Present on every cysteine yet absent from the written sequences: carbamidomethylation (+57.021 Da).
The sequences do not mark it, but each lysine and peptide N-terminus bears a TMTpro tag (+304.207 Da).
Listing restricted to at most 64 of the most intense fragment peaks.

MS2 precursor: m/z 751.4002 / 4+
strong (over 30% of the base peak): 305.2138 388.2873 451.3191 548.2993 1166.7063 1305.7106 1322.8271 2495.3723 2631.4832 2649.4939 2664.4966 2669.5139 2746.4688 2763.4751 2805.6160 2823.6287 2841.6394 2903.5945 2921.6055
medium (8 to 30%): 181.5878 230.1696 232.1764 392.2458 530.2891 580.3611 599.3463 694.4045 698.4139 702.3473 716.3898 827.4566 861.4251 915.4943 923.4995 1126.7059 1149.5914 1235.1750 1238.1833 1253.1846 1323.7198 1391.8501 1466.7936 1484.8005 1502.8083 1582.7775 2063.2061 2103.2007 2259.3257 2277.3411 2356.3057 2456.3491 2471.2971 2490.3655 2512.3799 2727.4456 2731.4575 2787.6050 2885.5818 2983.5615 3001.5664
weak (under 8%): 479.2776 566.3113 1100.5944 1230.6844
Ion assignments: 305.2138 whole tag, 392.2458 b1, 451.3191 y1, 479.2776 b2, 548.2993 b3-H3PO4, 694.4045 y3, 1126.7059 y4, 1322.8271 y6, 1391.8501 y7-H3PO4, 1582.7775 b12-H3PO4, 2063.2061 y13-H3PO4, 2259.3257 y15-H3PO4
Candidate: SSS[Phospho]PVTELTARS[Phospho]PVKQDK (prob. 75%); SSSPVT[Phospho]ELTARS[Phospho]PVKQDK (prob. 15%)
Species: Mus musculus
Precursor neutral mass: 3001.572 Da

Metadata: The sample was taken from Mus musculus. The sample: material: chondrocytes; extract: phosphopeptide enriched (Fe-NTA); fraction: 08. The proteins underwent trypsin digestion. Note that the instrument was Orbitrap Fusion Lumos.